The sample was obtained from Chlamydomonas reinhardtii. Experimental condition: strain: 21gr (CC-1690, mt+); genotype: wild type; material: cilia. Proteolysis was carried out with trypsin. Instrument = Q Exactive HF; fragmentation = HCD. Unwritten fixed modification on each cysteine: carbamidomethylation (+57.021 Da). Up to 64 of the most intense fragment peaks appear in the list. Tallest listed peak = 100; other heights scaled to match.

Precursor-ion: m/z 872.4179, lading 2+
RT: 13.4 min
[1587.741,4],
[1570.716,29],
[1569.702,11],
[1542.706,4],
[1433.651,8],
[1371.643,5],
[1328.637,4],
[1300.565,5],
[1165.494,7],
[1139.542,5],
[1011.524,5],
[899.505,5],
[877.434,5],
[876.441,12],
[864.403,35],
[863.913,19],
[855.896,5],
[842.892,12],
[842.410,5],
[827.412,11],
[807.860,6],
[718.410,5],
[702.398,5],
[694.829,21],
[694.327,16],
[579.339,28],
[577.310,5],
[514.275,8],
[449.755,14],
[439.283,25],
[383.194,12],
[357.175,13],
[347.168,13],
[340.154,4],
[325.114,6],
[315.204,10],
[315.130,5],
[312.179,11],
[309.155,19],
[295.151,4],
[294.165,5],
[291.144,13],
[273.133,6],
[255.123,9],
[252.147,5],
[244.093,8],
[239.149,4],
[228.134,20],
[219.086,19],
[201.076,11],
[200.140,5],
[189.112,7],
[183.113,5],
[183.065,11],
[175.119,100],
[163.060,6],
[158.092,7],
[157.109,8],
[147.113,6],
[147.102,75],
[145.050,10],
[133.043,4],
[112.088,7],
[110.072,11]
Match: INEACEEYRPVAHR (99%)
Modified residues: only the fixed ones
Theoretical neutral mass: 1742.8159 Da
Backbone bonds with an ion: 7 of 13
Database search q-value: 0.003
Observed mass: 1742.821 Da
Order not fixed by the main ion series: I1-N2, A4-E6, Y8-R9, P10-A12
Explained peaks: 175.119 = y1+, 312.179 = y2+, 579.339 = y5+, 449.755 = y7++, 514.275 = y8++, 694.327 = y11++, 228.134 = b2+, 357.175 = b3+, 1165.494 = b9+, 1569.702 = b13+, 157.109 = y1-H2O+, 158.092 = y1-NH3+, 294.165 = y2-H2O+, 295.151 = y2-NH3+, 718.410 = y6-NH3+, 1139.542 = y9-NH3+, 340.154 = b3-NH3+, 200.140 = a2+, 863.913 = precursor-NH3++, 315.130 = internal NEA, 110.072 = immonium H, 112.088 = immonium R-NH3, 133.043 = immonium C(cam), 694.829 = y11++ iso1